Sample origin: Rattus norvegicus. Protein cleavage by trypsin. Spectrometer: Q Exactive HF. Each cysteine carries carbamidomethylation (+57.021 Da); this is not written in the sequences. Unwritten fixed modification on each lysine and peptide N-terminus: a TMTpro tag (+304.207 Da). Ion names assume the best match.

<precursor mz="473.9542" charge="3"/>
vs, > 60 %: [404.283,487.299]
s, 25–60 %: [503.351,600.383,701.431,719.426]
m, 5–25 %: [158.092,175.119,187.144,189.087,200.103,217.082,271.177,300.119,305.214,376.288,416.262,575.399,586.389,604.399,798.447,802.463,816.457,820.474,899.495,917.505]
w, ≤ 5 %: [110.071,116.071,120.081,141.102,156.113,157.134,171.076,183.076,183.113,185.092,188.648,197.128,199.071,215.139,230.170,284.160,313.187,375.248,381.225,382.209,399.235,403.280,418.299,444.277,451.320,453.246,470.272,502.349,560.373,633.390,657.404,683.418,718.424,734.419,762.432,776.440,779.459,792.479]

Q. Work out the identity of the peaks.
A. y1-NH3 at 158.092 | y1 at 175.119 | TL-CO internal at 187.144 | TD-CO internal at 189.087 | TL-H2O internal at 197.128 | TD-H2O internal at 199.071 | AQ internal at 200.103 | TL internal at 215.139 | TD internal at 217.082 | y2-NH3 at 271.177 | tag ion at 305.214 | LAQ internal at 313.187 | a1 at 376.288 | y3-NH3 at 399.235 | b1 at 404.283 | y3 at 416.262 | y4-NH3 at 470.272 | y4 at 487.299 | b2 at 503.351 | b3-H2O at 586.389 | y5 at 600.383 | b3 at 604.399 | y6-H2O at 683.418 | y6 at 701.431 | b4 at 719.426 | a5 at 792.479 | y7-H2O at 798.447 | b5-H2O at 802.463 | y7 at 816.457 | b5 at 820.474 | y8-H2O at 899.495 | y8 at 917.505

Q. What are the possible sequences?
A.
- VVTDTLAQIR - 99%

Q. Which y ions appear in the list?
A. y1, y3, y4, y5, y6, y7 and y8.

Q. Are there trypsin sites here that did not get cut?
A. None were missed.

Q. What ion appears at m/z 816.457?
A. m/z 816.457 represents y7, namely the last 7 residues (DTLAQIR), charge 1+.